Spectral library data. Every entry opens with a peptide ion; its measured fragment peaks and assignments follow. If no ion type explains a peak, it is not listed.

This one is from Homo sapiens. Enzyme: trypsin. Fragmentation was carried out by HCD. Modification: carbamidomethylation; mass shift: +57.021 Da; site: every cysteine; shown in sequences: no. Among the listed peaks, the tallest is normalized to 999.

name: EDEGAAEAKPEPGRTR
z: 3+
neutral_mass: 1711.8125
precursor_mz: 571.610
mzs: [102.055, 175.119, 187.071, 200.139, 201.087, 217.082, 227.066, 227.102, 245.076, 293.674, 356.108, 406.721, 413.130, 447.239, 470.769, 484.166, 506.288, 561.802, 565.607, 586.341, 606.327, 641.845, 670.357, 725.873, 734.878, 792.393, 795.409, 812.436]
intensities: [332, 249, 274, 160, 98, 165, 377, 116, 240, 442, 103, 505, 355, 148, 234, 160, 640, 107, 159, 332, 999, 330, 939, 139, 446, 177, 217, 388]
ion: ["a1+", "y1+", "int. EG", "int. AK", "int. AE", "a2+", "b2-H2O+", "int. PE", "b2+", "y5++", "b3-H2O+", "y7++", "b4-H2O+", "y13+++", "y8++", "b5-H2O+", "y9++", "y10-H2O++", "prec-H2O+++", "y5+", "y11++", "y12++", "y13++", "y14-H2O++", "y14++", "y15++", "y7-NH3+", "y7+"]
Match probability: 99%